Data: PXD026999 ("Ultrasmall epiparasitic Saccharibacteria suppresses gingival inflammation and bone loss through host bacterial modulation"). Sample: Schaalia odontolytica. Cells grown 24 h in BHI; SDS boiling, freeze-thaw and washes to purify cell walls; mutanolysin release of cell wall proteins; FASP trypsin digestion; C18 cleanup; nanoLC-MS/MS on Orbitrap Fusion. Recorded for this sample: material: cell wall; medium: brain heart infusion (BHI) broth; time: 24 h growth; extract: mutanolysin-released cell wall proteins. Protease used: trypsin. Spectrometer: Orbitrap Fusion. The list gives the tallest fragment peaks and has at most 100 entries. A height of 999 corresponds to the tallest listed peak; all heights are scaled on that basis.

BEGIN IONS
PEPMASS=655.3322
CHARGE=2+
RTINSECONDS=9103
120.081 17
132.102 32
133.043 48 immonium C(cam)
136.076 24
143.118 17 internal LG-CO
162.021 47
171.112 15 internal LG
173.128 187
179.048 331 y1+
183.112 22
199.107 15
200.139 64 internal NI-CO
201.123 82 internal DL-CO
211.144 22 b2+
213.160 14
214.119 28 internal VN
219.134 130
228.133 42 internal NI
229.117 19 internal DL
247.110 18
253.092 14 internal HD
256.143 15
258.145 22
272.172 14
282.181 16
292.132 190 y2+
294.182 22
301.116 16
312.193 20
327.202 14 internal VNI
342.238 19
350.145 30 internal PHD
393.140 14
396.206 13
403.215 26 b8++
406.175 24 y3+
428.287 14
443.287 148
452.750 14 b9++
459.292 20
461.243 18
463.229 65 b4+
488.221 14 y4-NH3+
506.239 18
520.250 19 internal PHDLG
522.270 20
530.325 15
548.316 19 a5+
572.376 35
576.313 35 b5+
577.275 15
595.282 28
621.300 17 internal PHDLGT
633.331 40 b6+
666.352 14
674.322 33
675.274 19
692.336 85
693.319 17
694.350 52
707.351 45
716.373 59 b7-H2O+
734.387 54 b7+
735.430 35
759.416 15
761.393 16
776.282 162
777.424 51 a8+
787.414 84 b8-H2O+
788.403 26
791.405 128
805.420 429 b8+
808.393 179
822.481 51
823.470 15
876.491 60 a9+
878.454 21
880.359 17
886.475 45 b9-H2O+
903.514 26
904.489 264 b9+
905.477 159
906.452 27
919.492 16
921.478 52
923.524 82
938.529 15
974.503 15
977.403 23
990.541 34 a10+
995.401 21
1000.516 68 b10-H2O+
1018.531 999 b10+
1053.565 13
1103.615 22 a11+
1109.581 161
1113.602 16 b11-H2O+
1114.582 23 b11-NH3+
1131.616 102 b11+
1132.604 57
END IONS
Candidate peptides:
- IPHDLGTAVNIC[+57.0215] - 0.99
Elemental formula: C56H92N16O18S
Calculated mass: 1308.6496 Da
Precursor error: +0.2 ppm
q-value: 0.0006
Specificity: one end was not made by the enzyme
Order not shown by the fragments: I1-P2, H3-D4